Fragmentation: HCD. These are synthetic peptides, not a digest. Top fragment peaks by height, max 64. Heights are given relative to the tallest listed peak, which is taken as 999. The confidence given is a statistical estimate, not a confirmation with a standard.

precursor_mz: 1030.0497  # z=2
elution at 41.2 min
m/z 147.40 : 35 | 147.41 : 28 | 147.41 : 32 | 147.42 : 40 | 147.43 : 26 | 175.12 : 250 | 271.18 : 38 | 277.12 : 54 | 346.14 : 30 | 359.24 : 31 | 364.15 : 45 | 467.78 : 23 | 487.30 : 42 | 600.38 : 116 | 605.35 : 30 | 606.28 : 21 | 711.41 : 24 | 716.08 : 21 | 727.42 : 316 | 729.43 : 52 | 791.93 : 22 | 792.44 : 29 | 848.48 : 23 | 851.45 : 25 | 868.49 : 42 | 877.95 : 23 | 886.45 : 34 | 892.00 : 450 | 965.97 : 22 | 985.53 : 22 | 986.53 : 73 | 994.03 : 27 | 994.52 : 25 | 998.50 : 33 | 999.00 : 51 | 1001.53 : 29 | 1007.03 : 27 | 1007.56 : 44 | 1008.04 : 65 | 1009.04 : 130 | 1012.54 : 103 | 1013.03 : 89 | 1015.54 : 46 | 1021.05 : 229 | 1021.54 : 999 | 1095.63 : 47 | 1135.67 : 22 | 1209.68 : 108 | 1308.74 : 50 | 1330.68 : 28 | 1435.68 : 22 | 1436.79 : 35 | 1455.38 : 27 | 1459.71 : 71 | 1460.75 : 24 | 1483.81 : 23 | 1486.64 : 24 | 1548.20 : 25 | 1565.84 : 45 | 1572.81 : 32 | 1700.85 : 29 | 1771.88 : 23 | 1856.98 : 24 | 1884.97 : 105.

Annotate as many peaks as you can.
ion	m/z
y1 +R	175.12
y3 +AL	359.24
y4 +Q	487.30
y5 +I	600.38
y6 +E	729.43
y12 2+	727.42
y13 2+ +E	791.93
y14 2+ +I	848.48
y15 2+ +S	892.00
b2 +FE	277.12
b3 +S	364.15
b5 +IE	606.28
b11	1330.68
b12 +E	1459.71
b13 +I	1572.81
b14 +Q	1700.85
b15 +A	1771.88
b15 2+	886.45
b16 +L	1884.97
y2-NH3	271.18
y6-H2O	711.41
y7-NH3	868.49
y9-NH3	1095.63
y10-NH3	1209.68
y10-NH3 2+	605.35
y11-NH3	1308.74
y12-NH3	1436.79
y13-NH3	1565.84
b3-H2O	346.14
b15-NH3 2+	877.95
a16	1856.98
precursor-H2O 2+	1021.05
precursor-NH3 2+	1021.54

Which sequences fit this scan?
FESIEQVNNLREIQALR (prob. 99%)